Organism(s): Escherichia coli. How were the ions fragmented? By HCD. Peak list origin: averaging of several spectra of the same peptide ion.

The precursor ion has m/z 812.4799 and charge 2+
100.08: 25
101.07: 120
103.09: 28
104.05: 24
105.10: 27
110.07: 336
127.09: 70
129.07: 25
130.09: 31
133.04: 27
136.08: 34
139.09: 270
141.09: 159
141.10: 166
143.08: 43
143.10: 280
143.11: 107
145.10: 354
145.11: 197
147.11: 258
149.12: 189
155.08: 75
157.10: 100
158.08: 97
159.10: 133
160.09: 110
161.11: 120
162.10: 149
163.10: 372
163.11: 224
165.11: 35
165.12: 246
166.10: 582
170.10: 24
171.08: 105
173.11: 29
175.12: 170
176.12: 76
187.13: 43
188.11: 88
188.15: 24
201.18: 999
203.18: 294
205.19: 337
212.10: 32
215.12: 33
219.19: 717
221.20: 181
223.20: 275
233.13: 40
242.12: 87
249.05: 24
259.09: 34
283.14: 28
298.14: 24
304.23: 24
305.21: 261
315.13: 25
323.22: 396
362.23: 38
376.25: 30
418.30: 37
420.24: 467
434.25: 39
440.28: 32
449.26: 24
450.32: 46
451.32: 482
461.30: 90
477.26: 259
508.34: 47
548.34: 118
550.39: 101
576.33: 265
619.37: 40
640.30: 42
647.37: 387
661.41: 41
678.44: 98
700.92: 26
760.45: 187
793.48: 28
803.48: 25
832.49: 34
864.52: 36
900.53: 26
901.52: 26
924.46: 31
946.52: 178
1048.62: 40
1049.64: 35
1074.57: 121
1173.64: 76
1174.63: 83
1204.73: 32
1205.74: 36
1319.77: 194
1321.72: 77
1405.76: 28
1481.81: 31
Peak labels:
  451.32 y1 +K[+304.2054]
  550.39 y2 +V
  678.44 y3 +Q
  793.48 y4 +D
  864.52 y5 +A
  1048.62 y7 +AL
  1204.73 y9 +GV
  420.24 b1 +[+304.2054]-D
  477.26 b2 +G
  576.33 b3 +V
  647.37 b4 +A
  760.45 b5 +L
  946.52 b7 +AD
  1074.57 b8 +Q
  1173.64 b9 +V
  661.41 y3-NH3
  449.26 a2
  548.34 a3
  619.37 a4
  803.48 parent-H2O 2+
  315.13 int(ADQ)
  101.07 Imm-Q
  305.21 cleaved tag
  1049.64 y7 M+1
  1174.63 b9 M+1
  1205.74 y9 M+1
What it could be:
1. [+304.2054]-DGVALADQVK[+304.2054] - 0.99
Modifications: an iTRAQ 8-plex tag on the N-terminus and an iTRAQ 8-plex tag on K10 | Calculated monoisotopic mass: 1622.9453 Da | Explained intensity: 27% | Backbone bonds with an ion: 9 of 9 | Protein: Endoribonuclease toxin MazF (mazF, P0AE70) | Protein's organism: Escherichia coli